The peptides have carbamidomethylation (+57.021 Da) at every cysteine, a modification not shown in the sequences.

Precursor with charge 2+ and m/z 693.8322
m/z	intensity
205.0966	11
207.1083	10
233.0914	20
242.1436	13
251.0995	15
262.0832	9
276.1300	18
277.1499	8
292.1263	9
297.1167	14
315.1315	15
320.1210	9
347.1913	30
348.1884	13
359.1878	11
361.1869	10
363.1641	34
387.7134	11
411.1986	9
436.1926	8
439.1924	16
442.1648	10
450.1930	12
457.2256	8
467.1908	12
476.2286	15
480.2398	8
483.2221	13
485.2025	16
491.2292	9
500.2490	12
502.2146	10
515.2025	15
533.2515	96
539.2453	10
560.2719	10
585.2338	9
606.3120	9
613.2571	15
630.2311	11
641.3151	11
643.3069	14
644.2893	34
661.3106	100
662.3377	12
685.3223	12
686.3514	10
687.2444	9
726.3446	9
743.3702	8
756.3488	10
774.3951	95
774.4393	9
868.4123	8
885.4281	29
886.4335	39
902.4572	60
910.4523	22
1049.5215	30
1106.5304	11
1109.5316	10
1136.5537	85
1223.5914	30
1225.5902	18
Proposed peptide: YSSFQIQGEAEK (very high)
Molecular formula: C61H91N15O22; Monoisotopic mass: 1385.6463 Da; Share of listed intensity explained: 62%; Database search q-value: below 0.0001; Precursor neutral mass: 1385.650 Da; Order not fixed by the main ion series: A10-K12
Peak identities:
b2-H2O 233.0914
b2 251.0995
b3-H2O 320.1210
y3 347.1913
int SFQ 363.1641
int SSFQ 450.1930
b4-H2O 467.1908
y4 476.2286
b4 485.2025
y5 533.2515
y10-NH3++ 560.2719
b5 613.2571
y6-H2O 643.3069
y6-NH3 644.2893
y6 661.3106
precursor-NH3++ 685.3223
b6 726.3446
y7 774.3951
y8-NH3 885.4281
y8 902.4572
y9 1049.5215
y10 1136.5537
y11 1223.5914

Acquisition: Species of origin: Mus musculus. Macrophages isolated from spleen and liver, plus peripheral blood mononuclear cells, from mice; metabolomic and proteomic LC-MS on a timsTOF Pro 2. Sample conditions: material: spleen macrophages; health: beta-thalassemia; genotype: Hbbth3/+ (heterozygous beta1/beta2 globin deletion). The peptides come from proteins digested with trypsin. The instrument used was timsTOF Pro 2.